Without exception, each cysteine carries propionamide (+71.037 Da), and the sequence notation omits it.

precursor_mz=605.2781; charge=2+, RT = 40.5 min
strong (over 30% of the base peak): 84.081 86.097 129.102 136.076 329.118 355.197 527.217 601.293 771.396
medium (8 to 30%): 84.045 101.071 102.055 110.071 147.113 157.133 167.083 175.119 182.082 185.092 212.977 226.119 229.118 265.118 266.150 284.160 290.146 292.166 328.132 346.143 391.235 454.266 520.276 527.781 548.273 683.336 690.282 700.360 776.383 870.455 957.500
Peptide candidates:
  YKVEYPTM[Oxidation]Y 99%
Calculated monoisotopic mass: 1208.5424 Da | Measured neutral mass: 1208.542 Da | Residues whose order the peaks leave open: Y1-K2, P6-T7
Peak annotations: 136.076 imm Y; 527.217 y4+; 329.118 y2+; 84.081 imm K-NH3; 292.166 b2+; 265.118 y2-CH4SO+; 182.082 y1+; 683.336 b5+; 520.276 b4+; 84.045 imm E-H2O; 391.235 b3+; 102.055 imm E; 346.143 int PTM[Oxidation]; 690.282 y5+; 328.132 int PTM[Oxidation]-H2O

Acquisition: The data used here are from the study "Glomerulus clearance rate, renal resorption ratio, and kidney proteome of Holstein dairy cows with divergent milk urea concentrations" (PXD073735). The sample was sourced from Bos taurus. The sample: strain: German Holstein; material: kidney cortex and medulla; medium: total mixed ration, 15% crude protein. Digested with trypsin. Recorded on Q Exactive HF.